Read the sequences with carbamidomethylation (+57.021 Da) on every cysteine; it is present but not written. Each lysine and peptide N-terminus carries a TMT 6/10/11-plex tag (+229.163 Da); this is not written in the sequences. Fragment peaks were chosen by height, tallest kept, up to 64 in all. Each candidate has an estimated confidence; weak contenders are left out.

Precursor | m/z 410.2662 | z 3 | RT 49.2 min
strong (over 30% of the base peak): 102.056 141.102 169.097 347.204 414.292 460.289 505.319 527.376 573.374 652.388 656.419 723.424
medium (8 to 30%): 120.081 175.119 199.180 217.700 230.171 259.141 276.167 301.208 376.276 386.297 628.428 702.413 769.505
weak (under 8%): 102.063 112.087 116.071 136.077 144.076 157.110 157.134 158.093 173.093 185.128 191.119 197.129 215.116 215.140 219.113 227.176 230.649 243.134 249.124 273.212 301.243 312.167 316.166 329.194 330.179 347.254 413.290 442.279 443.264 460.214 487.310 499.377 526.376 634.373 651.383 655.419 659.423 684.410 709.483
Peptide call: ALIEILATR 0.99
Modified residues: only the fixed ones
Precursor mass error: +1.1 ppm
Bond coverage: 8 of 8
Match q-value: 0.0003
Measured neutral mass: 1227.777 Da
Residues whose order the peaks leave open: none
Annotation: y1+ = 175.119, y2+ = 276.167, y3+ = 347.204, y4+ = 460.289, y4++ = 230.649, y5+ = 573.374, y6+ = 702.413, b1+ = 301.208, b2+ = 414.292, b3+ = 527.376, b4+ = 656.419, b5+ = 769.505, y1-H2O+ = 157.110, y1-NH3+ = 158.093, y2-NH3+ = 259.141, y3-H2O+ = 329.194, y3-NH3+ = 330.179, y4-H2O+ = 442.279, y4-NH3+ = 443.264, y6-H2O+ = 684.410, a1+ = 273.212, a2+ = 386.297, a3+ = 499.377, a4+ = 628.428, internal-LA-CO = 157.134, internal-AT = 173.093, internal-LA = 185.128, internal-LI-CO = 199.180, internal-IE-CO = 215.140, internal-LI = 227.176, internal-IE = 243.134, Imm-E = 102.056, Imm-R-NH3 = 112.087, cleaved tag = 230.171

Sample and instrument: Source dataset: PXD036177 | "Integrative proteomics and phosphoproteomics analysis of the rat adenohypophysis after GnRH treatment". Sample origin: Rattus norvegicus. The sample: material: adenohypophysis; multiplexed conditions: negative control and GnRH (gonadorelin) treated. The proteins were cleaved with trypsin. Note that the data were acquired on Q Exactive HF with HCD fragmentation.